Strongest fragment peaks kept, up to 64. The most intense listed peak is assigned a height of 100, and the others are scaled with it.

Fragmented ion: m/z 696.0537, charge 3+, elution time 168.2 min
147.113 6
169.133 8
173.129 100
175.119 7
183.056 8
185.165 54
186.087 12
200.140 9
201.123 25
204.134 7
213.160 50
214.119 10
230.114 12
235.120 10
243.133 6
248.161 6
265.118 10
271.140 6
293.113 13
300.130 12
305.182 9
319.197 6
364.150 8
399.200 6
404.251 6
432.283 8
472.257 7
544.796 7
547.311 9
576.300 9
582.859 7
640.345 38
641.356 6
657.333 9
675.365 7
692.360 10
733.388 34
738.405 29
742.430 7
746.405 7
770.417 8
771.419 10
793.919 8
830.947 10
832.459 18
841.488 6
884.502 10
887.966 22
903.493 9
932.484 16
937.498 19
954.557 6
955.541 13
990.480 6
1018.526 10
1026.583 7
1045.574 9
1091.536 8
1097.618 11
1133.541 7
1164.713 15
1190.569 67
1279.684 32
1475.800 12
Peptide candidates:
#1 VLVNGQPVPHLWAVGDVTGK (near certain, 99%)
Elemental formula: C96H152N26O26
Calculated monoisotopic mass: 2085.1371 Da
Precursor error: +1.0 ppm
Intensity explained: 40%
Backbone bonds with an ion: 14 of 19
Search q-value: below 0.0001
Annotated peaks: 147.11 = y1, 204.13 = y2, 305.18 = y3, 404.25 = y4, 576.30 = y6, 675.37 = y7, 746.41 = y8, 932.48 = y9, 1045.57 = y10, 1279.68 = y12, 640.35 = y12++, 1475.80 = y14, 738.41 = y14++, 830.95 = y16++, 887.97 = y17++, 937.50 = y18++, 213.16 = b2, 793.92 = y15-NH3++, 185.17 = a2, 271.14 = internal VNG, 300.13 = internal NGQ, 399.20 = internal VNGQ

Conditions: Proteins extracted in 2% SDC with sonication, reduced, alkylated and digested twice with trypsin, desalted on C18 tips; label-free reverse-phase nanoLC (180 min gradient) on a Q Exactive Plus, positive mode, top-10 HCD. Sample conditions: organism: Synechococcus; treatment: cyanophage infection. Peptides were produced with trypsin as the protease. Fragmentation = HCD.